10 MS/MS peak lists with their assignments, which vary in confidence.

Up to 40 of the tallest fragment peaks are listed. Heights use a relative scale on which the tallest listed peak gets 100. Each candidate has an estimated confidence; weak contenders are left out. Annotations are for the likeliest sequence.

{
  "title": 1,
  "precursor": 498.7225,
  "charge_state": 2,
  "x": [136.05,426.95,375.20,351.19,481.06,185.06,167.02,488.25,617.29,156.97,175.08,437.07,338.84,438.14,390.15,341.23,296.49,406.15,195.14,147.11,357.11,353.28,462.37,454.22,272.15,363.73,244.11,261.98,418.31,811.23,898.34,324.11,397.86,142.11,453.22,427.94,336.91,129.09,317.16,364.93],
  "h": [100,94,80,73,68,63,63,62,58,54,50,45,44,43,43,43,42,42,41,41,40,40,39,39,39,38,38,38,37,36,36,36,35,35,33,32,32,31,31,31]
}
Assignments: [(156.97, "y1-H2O"), (175.08, "y1"), (185.06, "b2-H3PO4"), (261.98, "y2"), (375.20, "y3"), (488.25, "y4"), (617.29, "y5")]
Sequence: DS(+79.97)PEILSR
P(correct): 99%
Other possibilities: none close

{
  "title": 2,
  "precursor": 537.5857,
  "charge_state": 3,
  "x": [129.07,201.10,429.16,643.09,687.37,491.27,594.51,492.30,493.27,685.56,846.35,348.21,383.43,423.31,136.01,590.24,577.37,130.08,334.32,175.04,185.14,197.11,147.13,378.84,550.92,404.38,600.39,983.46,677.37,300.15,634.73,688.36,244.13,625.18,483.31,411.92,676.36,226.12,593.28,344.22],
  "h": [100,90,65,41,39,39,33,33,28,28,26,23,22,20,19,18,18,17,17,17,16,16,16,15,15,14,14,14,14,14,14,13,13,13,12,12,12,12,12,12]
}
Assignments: [(175.04, "y1"), (201.10, "a2"), (344.22, "y6++"), (404.38, "y3"), (429.16, "y11+++ or y12-H3PO4+++"), (491.27, "y4"), (550.92, "y10-H3PO4++"), (590.24, "y5"), (594.51, "y11-H3PO4++"), (643.09, "y11++ or y12-H3PO4++"), (687.37, "y6"), (688.36, "y6 M+1")]
Sequence: DIPSDTQS(+79.97)PVSTKR
P(correct): 85%
Other possibilities: DIPSDT(+79.97)QSPVSTKR 10%
These differ only in where the modification sits.

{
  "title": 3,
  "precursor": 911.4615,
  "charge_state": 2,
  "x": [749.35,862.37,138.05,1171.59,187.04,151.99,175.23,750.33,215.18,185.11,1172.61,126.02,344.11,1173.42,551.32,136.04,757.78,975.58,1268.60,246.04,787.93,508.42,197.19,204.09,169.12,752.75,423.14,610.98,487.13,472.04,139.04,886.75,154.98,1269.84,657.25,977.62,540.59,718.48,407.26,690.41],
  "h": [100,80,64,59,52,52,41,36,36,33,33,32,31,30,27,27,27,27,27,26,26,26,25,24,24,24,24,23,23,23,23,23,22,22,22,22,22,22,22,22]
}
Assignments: none made
Sequence: unassigned

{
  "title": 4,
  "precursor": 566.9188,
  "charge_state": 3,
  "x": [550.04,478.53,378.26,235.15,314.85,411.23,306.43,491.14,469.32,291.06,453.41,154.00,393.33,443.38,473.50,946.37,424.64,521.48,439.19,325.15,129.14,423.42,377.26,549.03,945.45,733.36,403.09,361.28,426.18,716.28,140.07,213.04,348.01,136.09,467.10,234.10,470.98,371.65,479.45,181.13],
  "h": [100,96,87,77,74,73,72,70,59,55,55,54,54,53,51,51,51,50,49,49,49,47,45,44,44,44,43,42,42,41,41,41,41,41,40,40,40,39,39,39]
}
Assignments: [(234.10, "y2"), (235.15, "b2"), (291.06, "y3"), (348.01, "b3"), (377.26, "b7-H3PO4++"), (378.26, "y4"), (424.64, "y8++"), (426.18, "b7++"), (473.50, "y9++"), (491.14, "y5"), (733.36, "y7 or b13++"), (945.45, "y9")]
Sequence: SM(+15.99)LQT(+79.97)PPDQNLSGSK
P(correct): 90%
Other possibilities: S(+79.97)M(+15.99)LQTPPDQNLSGSK 10%
These differ only in where the modification sits.

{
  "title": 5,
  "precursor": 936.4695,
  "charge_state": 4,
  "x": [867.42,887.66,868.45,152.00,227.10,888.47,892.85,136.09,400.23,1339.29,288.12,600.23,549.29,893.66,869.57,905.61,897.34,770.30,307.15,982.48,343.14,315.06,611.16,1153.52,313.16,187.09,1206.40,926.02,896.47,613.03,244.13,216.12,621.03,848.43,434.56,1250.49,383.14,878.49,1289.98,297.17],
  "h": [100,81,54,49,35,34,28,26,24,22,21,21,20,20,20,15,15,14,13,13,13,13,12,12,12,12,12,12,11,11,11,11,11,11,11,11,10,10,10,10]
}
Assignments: none made
Sequence: none found

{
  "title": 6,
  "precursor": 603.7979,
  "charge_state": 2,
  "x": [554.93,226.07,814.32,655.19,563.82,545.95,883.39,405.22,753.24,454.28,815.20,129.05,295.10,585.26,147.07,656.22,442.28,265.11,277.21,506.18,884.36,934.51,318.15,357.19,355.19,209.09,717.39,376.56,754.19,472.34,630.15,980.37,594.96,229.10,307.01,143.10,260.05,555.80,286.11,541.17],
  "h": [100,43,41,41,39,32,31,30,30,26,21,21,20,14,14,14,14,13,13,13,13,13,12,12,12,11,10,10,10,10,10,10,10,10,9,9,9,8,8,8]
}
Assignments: [(209.09, "b2-NH3"), (226.07, "b2"), (295.10, "b3-H3PO4"), (357.19, "y3-H2O"), (442.28, "y9-H3PO4++"), (454.28, "y4-H2O"), (472.34, "y4"), (554.93, "parent-H3PO4++"), (594.96, "parent-H2O++"), (630.15, "b6-H2O or y6"), (717.39, "y7"), (814.32, "y8"), (815.20, "y8 M+1"), (883.39, "y9-H3PO4"), (884.36, "y9-H3PO4 M+1"), (934.51, "b10-H3PO4"), (980.37, "y10-H3PO4")]
Sequence: KPS(+79.97)PSASPTVR
P(correct): 99%
Other possibilities: none close

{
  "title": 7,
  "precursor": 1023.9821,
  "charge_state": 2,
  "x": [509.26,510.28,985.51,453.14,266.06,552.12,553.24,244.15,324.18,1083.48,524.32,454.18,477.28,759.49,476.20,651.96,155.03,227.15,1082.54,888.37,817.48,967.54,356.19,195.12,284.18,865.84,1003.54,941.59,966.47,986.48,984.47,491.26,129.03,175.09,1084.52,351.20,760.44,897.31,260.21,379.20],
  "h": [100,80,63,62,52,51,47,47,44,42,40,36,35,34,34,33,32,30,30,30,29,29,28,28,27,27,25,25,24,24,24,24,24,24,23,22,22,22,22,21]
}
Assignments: none made
Sequence: not identified

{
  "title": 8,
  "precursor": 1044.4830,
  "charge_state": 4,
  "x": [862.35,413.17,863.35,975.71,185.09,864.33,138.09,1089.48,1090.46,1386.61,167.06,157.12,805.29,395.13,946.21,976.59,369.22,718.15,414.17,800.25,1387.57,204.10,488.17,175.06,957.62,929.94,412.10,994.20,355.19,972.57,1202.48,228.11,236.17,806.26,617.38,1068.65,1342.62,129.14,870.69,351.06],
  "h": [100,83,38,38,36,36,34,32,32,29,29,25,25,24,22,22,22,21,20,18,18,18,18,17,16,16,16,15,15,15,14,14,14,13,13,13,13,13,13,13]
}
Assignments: none made
Sequence: unassigned

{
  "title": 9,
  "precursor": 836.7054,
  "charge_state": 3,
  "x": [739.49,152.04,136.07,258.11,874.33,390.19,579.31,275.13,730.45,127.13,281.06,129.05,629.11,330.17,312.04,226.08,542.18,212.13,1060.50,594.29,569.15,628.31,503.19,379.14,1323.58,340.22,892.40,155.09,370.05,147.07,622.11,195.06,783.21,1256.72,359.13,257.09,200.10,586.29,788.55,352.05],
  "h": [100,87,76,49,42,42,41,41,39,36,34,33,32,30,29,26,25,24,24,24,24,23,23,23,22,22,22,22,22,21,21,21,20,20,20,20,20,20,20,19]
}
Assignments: none made
Sequence: not identified

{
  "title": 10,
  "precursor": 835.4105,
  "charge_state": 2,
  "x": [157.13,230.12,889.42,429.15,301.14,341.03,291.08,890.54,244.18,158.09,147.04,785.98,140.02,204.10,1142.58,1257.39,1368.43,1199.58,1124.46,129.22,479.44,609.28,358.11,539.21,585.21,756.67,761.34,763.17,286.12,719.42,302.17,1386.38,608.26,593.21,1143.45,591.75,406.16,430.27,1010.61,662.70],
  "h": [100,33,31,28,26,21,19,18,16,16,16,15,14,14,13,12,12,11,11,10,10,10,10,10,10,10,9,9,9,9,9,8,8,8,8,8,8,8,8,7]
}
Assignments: none made
Sequence: no reliable match

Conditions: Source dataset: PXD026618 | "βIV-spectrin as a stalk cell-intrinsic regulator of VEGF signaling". The sample was obtained from Mus musculus. The study asks how the cytoskeletal protein betaIV-spectrin regulates sprouting angiogenesis and VEGF receptor 2 signaling. Proteomes and phosphoproteomes of control and betaIV-spectrin knockdown (shRNA) mouse embryonic endothelial cells were compared by label-free LC-MS/MS. Note that the instrument was Orbitrap Fusion Lumos. Fragments were measured at unit resolution, so match them within 0.5 m/z.